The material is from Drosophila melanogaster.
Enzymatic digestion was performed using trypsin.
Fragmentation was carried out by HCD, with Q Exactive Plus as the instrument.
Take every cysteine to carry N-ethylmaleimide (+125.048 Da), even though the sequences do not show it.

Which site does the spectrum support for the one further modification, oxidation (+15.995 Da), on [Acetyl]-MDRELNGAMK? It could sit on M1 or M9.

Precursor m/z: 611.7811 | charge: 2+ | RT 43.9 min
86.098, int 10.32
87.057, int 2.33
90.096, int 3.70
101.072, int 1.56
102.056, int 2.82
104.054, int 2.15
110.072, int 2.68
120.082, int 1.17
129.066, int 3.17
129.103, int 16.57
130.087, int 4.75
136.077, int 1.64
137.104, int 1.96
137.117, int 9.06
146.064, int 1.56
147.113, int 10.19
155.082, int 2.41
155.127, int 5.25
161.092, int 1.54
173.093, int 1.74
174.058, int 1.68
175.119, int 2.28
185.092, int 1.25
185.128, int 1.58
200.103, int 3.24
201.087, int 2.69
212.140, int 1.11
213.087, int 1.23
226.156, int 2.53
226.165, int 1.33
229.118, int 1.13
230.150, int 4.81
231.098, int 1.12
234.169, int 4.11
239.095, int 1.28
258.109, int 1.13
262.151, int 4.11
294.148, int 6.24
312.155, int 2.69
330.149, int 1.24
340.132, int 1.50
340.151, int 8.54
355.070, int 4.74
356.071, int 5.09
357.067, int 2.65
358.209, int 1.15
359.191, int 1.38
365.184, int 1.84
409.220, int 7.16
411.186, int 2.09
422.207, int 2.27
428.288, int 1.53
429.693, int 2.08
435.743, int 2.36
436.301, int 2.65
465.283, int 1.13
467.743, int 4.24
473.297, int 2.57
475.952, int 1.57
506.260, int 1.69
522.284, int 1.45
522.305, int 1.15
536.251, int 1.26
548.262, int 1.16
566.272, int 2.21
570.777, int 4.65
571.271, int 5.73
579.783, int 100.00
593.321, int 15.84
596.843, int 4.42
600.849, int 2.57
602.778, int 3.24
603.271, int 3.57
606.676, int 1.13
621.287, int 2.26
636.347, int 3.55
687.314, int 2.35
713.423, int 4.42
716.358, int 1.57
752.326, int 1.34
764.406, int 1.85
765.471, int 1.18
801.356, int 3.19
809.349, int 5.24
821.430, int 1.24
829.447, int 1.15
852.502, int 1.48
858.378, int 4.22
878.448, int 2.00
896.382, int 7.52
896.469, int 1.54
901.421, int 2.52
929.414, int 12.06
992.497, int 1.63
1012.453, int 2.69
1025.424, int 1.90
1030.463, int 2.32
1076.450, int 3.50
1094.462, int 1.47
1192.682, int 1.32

The modified site is M9, giving [Acetyl]-MDRELNGAM[Oxidation]K. Evidence: y2 at 294.148, y8^2+ at 467.743 and b8 at 929.414. Fits M9. Does not fit M1.

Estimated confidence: 0.99
Matched peaks: 86.10 -> imm L/I, 87.06 -> imm N, 102.06 -> imm E, 104.05 -> imm M, 129.10 -> y1-18, 130.09 -> y1-17, 146.06 -> a1, 147.11 -> y1, 174.06 -> b1, 230.15 -> y2-64, 294.15 -> y2, 358.21 -> y4-64, 365.18 -> y3, 422.21 -> y4, 429.69 -> b7^2+, 435.74 -> y8-64^2+, 467.74 -> y8^2+, 536.25 -> y5, 579.78 -> precursor-64^2+, 602.78 -> precursor-18^2+, 603.27 -> precursor-17^2+, 687.31 -> b5, 801.36 -> b6, 858.38 -> b7, 901.42 -> a8, 929.41 -> b8, 1012.45 -> b9-64, 1076.45 -> b9